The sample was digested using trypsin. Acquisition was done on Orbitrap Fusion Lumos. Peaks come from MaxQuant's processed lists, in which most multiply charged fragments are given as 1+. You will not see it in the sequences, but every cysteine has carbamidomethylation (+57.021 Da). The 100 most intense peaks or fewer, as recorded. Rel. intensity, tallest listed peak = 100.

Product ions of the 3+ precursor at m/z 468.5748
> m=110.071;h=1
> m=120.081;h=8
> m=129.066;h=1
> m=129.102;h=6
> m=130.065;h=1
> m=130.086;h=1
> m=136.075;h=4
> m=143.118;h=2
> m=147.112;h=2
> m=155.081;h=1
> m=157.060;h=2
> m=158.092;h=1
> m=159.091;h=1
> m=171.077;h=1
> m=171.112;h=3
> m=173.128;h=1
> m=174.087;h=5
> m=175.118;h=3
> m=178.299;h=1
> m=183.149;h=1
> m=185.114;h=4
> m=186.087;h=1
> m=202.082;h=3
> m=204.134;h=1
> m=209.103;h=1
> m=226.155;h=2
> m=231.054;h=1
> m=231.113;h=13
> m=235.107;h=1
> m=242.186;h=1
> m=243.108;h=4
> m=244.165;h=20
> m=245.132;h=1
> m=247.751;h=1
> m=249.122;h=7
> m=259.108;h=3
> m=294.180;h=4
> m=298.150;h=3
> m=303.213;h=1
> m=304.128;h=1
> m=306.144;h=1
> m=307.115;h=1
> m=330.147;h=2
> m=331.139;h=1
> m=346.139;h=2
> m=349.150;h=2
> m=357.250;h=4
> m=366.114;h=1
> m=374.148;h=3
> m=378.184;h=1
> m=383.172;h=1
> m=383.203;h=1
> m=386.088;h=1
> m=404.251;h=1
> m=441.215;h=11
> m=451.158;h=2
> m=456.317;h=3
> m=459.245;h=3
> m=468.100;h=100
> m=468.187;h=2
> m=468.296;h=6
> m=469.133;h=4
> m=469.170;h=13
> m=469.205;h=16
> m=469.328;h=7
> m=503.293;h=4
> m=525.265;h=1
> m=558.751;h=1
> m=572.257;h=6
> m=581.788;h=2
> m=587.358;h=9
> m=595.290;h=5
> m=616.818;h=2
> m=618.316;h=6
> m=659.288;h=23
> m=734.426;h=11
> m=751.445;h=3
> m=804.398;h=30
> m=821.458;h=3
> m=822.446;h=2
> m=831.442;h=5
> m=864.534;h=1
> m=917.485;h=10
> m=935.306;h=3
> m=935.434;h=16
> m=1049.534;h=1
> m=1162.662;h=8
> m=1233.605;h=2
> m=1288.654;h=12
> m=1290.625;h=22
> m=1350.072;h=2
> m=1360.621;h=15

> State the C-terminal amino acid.
Arginine, i.e. R.

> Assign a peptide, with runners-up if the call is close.
IGANMIWDAEKR - 0.99

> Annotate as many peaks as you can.
| m/z | ion |
|---|---|
| 143.118 | a2 |
| 158.092 | y1-17 |
| 159.091 | imm. W |
| 171.112 | b2 |
| 175.118 | y1 |
| 243.108 | internal-GAN |
| 303.213 | y2 |
| 374.148 | internal-GANM |
| 459.245 | y7^2 |
| 503.293 | y4 |
| 581.788 | y9^2 |
| 618.316 | y5 |
| 804.398 | y6 |
| 917.485 | y7 |
| 1233.605 | y10 |
| 1290.625 | y11 |

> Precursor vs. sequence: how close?
The calculated value is m/z 468.5748, and the resulting error is -0.1 ppm.

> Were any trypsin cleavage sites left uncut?
1 found, after K11.

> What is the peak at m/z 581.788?
At m/z 581.788 the ion is y9^2, which denotes the last 9 residues (NMIWDAEKR), charge 2+.

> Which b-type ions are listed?
b2.